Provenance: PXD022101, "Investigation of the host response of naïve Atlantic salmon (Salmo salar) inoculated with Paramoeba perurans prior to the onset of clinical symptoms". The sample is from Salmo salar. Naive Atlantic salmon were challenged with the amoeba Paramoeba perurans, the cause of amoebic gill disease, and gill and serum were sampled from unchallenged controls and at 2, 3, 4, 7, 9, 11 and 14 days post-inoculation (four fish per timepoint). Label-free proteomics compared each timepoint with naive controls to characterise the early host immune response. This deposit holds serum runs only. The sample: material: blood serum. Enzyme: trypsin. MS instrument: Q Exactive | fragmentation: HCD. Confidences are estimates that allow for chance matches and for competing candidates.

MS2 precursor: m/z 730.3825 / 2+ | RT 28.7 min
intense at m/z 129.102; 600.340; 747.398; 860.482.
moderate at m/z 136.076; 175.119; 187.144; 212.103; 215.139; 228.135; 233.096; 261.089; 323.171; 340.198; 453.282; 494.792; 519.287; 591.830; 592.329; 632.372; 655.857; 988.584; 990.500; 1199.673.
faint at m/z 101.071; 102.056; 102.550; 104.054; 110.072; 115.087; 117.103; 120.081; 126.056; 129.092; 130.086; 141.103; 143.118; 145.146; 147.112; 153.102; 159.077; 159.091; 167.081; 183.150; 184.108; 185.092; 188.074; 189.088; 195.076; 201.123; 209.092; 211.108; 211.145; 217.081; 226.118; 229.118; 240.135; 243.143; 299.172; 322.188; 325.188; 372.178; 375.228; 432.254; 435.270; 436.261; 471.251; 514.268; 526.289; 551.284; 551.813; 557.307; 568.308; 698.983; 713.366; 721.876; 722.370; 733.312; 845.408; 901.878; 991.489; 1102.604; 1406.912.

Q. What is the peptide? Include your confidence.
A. MEPNKLDLSGSLR [firm, 99%]

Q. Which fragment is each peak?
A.
y11^2: 600.340
y8: 860.482
y7: 747.398
PN internal: 212.103
y6: 632.372
PNK internal: 340.198
a2: 233.096
y1: 175.119
y9^2: 494.792
y11: 1199.673
b2: 261.089
y12-H2O^2: 655.857
y5: 519.287
y11-NH3^2 isotope: 592.329
y9: 988.584
y11-NH3^2: 591.830
PNKL internal: 453.282
imm(M): 104.054
NK internal: 243.143
y10^2: 551.813
PN-CO internal: 184.108
b6: 713.366
LS internal: 201.123
y4: 432.254
PNKLD internal: 568.308
precursor-NH3^2: 721.876
imm(E): 102.056
LD internal: 229.118

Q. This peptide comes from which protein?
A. Apolipoprotein B-100 (apoba, A0A1S3SQ44), residues 1777 to 1789.

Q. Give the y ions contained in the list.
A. y1, y4, y5, y6, y7, y8, y9, y10 and y11.

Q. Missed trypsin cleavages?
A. The missed-cleavage count is 1, with no cut after K5.

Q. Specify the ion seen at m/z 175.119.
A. m/z 175.119: y1, the last residue (R), charge 1+.